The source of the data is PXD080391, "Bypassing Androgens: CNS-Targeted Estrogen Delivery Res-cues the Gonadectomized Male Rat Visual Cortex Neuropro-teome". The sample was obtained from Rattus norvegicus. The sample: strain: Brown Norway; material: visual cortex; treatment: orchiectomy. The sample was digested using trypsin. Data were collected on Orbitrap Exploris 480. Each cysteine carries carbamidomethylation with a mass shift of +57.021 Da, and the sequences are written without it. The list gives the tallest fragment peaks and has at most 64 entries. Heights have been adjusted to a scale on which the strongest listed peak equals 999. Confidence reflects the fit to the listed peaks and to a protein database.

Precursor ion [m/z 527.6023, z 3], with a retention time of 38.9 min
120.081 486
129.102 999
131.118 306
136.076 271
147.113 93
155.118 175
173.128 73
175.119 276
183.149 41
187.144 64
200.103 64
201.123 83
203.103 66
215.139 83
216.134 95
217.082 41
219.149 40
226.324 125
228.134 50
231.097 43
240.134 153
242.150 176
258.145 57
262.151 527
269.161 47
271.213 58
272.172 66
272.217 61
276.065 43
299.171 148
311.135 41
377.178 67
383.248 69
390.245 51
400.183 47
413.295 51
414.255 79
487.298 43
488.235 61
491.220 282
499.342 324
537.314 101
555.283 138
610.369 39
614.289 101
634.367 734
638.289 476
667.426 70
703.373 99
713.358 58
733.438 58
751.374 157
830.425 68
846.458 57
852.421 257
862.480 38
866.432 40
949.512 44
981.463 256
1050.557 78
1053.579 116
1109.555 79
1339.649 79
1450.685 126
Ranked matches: {"LQTEKETLFNDSR": "confident"}
Mods: none
Elemental formula: C67H109N19O25
Precursor mass error: +0.5 ppm
Intensity explained: 39%
Cleavages seen: 10 of 12
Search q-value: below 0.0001
Source protein: GRIP1-associated protein 1 (Gripap1, Q9JHZ4)
Position in protein: 241-253
Taxon: Rattus norvegicus
Measured neutral mass: 1579.785 Da
Stretches of unproven order: L1-Q2, T3-E4
Explained peaks:
mz,ion
262.151,y2
120.081,imm. F
638.289,y5
491.220,y4
175.119,y1
852.421,y7
981.463,y8
242.150,b2
751.374,y6
555.283,y9^2
1450.685,y12-NH3
1339.649,y11
1109.555,y9
830.425,b7
377.178,y3
488.235,internal TEKE
311.135,y5-NH3^2